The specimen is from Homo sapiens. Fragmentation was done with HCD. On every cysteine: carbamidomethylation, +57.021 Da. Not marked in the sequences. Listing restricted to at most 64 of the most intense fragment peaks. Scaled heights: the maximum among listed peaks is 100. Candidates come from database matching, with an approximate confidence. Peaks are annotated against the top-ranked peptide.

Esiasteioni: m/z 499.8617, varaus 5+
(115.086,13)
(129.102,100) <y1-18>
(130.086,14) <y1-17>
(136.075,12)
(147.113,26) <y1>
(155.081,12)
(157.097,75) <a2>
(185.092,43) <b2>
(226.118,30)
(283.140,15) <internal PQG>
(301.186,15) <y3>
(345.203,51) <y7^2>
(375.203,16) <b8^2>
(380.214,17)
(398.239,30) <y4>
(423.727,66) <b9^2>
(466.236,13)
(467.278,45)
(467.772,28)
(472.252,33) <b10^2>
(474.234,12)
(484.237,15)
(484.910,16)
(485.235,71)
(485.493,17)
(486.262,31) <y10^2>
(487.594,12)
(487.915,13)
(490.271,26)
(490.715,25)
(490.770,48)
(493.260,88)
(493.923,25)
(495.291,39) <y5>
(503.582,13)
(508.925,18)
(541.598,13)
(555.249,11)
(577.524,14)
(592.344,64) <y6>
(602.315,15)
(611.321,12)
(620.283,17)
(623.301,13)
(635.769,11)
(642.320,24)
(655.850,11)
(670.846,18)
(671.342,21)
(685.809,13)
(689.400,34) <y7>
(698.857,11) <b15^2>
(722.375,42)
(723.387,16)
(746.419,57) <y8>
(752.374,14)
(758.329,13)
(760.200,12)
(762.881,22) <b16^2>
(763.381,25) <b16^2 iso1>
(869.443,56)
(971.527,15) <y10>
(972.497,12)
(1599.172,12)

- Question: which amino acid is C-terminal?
  Lysine (K).

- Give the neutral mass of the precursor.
  A neutral mass of 2494.272 Da follows from (m/z − 1.00728) × 5.

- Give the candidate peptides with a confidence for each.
  SPPGKPQGPPPQGGNQPQGPPPPPGK
Estimated probability: 99%

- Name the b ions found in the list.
  b2, b8, b9, b10, b15 and b16.

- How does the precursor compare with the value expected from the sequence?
  Theoretical m/z 499.8616; mass error +0.2 ppm.